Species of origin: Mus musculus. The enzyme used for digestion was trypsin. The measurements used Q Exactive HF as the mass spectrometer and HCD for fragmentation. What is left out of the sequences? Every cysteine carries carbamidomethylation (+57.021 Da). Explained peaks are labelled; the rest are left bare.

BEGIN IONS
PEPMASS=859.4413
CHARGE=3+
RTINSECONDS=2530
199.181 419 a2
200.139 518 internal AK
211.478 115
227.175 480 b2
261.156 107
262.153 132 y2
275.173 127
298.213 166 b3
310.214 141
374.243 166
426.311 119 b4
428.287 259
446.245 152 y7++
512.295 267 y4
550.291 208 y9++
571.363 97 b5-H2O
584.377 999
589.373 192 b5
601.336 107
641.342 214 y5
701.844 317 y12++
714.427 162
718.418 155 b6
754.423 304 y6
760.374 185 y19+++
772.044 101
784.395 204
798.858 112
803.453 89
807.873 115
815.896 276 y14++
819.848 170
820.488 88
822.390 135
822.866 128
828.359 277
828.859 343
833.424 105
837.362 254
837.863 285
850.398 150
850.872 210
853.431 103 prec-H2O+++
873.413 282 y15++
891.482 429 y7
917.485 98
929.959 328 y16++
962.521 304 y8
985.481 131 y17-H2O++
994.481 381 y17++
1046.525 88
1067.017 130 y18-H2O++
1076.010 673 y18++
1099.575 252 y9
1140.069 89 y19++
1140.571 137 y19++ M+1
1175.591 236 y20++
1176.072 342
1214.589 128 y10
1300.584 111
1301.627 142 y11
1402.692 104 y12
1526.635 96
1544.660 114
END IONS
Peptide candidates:
1. ILAKYEIDLDTSDHAHLEHISR, probability 99%
Explained intensity: 58% | Bonds covered: 17 of 21 | From protein: ATP-dependent 6-phosphofructokinase, muscle type (Pfkm, P47857) | Protein positions: 751-772 | Protein's organism: Mus musculus | Precursor neutral mass: 2575.302 Da